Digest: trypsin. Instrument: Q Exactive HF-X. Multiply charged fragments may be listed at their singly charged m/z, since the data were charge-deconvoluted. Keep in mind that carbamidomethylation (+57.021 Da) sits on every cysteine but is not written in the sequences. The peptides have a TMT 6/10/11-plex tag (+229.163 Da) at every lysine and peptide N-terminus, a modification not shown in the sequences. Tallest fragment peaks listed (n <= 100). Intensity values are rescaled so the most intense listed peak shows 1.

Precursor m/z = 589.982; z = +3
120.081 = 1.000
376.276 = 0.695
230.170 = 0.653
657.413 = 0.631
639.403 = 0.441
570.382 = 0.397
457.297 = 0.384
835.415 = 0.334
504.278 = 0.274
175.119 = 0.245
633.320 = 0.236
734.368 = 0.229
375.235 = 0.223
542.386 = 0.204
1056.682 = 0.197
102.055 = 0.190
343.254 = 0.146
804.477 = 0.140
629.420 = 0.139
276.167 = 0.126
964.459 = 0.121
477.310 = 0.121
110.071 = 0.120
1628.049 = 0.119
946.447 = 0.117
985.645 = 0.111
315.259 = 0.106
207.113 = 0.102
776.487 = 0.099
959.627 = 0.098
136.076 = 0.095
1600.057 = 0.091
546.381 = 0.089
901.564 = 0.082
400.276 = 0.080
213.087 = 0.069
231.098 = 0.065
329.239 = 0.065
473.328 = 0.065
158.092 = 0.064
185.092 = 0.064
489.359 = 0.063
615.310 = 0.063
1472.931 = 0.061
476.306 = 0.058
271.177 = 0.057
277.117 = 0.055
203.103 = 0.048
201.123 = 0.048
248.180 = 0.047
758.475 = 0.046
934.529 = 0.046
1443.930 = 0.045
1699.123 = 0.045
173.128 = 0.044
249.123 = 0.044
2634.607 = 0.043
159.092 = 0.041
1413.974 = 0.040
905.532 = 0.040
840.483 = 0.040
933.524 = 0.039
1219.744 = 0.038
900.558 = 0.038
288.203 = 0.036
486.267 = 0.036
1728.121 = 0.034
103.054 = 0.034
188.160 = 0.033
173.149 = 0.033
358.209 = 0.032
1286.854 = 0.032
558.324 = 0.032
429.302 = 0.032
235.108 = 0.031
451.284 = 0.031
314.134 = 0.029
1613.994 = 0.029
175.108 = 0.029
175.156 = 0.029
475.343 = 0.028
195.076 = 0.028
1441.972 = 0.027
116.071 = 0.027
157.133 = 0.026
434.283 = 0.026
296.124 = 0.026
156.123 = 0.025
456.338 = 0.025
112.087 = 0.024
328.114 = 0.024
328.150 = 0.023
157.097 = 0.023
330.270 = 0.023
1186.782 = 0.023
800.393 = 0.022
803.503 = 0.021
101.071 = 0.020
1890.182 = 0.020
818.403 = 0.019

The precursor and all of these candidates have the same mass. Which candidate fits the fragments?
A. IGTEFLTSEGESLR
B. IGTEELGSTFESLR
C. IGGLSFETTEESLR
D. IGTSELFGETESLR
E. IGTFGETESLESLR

Candidate C. Looking at matched b and y ions, we get 6 for A, 6 for B, 15 for C, 7 for D and 6 for E.

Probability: 0.99
Identified fragments: 175.119 y1; 288.203 y2; 375.235 y3; 504.278 y4; 633.320 y5; 734.368 y6; 835.415 y7; 964.459 y8; 343.254 b1; 400.276 b2; 457.297 b3; 570.382 b4; 657.413 b5; 804.477 b6; 933.524 b7; 158.092 y1-NH3; 271.177 y2-NH3; 358.209 y3-NH3; 486.267 y4-H2O; 615.310 y5-H2O; 946.447 y8-H2O; 639.403 b5-H2O; 315.259 a1; 429.302 a3; 542.386 a4; 629.420 a5; 776.487 a6; 905.532 a7; 173.128 int(LS-CO); 175.108 int(TT-CO); 185.092 int(TT-H2O); 201.123 int(LS); 203.103 int(TT); 207.113 int(SF-CO); 213.087 int(ET-H2O); 231.098 int(ET); 235.108 int(SF); 249.123 int(FE-CO); 277.117 int(FE); 102.055 E immonium; 112.087 R-NH3 immonium; 120.081 F immonium; 230.170 cleaved tag